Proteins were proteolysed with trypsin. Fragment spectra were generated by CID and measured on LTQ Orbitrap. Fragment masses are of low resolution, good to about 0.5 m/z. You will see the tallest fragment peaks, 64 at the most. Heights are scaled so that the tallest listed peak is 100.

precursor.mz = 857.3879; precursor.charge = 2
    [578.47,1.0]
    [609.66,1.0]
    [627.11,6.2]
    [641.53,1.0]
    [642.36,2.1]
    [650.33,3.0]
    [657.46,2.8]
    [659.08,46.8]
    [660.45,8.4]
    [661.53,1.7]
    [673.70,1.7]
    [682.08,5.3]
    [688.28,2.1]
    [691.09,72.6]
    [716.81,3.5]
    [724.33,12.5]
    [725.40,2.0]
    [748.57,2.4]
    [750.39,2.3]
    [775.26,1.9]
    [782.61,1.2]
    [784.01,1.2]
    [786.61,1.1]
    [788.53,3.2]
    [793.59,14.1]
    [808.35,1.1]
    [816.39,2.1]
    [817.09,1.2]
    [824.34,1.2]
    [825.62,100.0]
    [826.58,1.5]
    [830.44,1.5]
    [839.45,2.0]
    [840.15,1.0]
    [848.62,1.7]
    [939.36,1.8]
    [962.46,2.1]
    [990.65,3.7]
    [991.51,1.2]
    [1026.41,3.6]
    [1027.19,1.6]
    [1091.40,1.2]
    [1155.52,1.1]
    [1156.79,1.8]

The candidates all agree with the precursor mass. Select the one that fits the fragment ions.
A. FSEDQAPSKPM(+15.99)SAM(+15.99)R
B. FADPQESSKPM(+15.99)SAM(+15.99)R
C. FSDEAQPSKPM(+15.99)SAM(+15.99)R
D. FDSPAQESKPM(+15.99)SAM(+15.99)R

B; FADPQESSKPM(+15.99)SAM(+15.99)R. Number of matched b and y ions: 7 for A, 14 for B, 7 for C and 7 for D.

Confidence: 99%
Assigned peaks: y12²⁺ 691.09; y6 724.33; y5 627.11; y9 1026.41; b6 688.28; y11²⁺ 642.36; a9 962.46; y6 isotope 725.40